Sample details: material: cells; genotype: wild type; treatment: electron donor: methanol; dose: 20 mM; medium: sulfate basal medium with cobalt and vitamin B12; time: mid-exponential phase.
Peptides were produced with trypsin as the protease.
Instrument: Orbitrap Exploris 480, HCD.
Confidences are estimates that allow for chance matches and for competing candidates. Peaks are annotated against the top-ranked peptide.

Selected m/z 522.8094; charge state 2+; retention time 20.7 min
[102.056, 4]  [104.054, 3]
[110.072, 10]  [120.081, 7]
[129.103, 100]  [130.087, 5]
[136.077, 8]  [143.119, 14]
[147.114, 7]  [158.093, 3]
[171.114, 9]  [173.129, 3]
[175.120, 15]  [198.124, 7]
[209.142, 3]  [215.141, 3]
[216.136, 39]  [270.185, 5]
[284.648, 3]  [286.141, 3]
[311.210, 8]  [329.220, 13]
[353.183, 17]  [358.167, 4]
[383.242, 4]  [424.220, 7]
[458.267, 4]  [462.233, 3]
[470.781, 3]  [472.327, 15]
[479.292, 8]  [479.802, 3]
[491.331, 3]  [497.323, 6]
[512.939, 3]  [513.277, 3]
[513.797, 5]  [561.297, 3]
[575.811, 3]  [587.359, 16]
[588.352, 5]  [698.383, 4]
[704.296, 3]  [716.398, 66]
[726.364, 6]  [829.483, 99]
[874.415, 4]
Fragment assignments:
175.120 y1 +R
472.327 y4 +IIA
587.359 y5 +D
716.398 y6 +E
829.483 y7 +I
479.292 y8(2+) +K
216.136 b2 +SK
329.220 b3 +I
458.267 b4 +E
158.093 y1-NH3
698.383 y6-H2O
470.781 y8-NH3(2+)
198.124 b2-H2O
311.210 b3-H2O
102.056 imm(E)
Interpretation: SKIEDIIAR [99%]
Monoisotopic mass: 1043.5975 Da | Mass error: +6.4 ppm | From protein: Uncharacterized protein (C3Y92_19170, A0A4P6HR02) | Measured neutral mass: 1043.604 Da | Order not fixed by the main ion series: I6-A8